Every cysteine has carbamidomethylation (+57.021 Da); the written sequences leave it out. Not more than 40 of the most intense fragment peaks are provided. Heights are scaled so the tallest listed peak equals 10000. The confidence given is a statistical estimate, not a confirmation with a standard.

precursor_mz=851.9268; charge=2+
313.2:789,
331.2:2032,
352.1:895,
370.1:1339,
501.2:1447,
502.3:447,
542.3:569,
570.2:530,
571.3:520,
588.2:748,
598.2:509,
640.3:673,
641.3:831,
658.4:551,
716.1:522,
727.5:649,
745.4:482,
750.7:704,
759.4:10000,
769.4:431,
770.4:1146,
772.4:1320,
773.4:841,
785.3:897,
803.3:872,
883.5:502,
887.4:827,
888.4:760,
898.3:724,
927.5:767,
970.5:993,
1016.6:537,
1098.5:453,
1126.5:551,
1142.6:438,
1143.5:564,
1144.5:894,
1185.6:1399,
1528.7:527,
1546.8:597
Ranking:
1. (+27.99)-VQNMSQSIEVLDRR	90%
Calculated monoisotopic mass: 1701.8468 Da
Fragment ions: 331.2 -> y2+, 501.2 -> b4+, 1185.6 -> y10-NH3+, 370.1 -> b3+, 770.4 -> y6-NH3+, 970.5 -> y8-NH3+, 785.3 -> b7-H2O+, 352.1 -> b3-H2O+, 1144.5 -> b10+, 803.3 -> b7+, 641.3 -> y5-NH3+, 313.2 -> y2-H2O+, 588.2 -> b5+, 898.3 -> b8-H2O+, 640.3 -> y5-H2O+, 542.3 -> y4-NH3+, 1126.5 -> b10-H2O+, 658.4 -> y5+, 570.2 -> b5-H2O+, 1528.7 -> b13+, 883.5 -> y7-NH3+, 1098.5 -> y9-NH3+, 502.3 -> b4+ 13C, 769.4 -> y6-H2O+

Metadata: The study's record names Mus musculus and Rattus norvegicus. The sample: method: Orbitrap Elite, nanoLC-MS/MS, CID top-10, positive; genotype: wild type; treatment: affinity purification with anti-His-tag antibody. Proteins were proteolysed with trypsin. Fragmentation technique: CID. The fragment scans are low resolution (about ±0.5 m/z).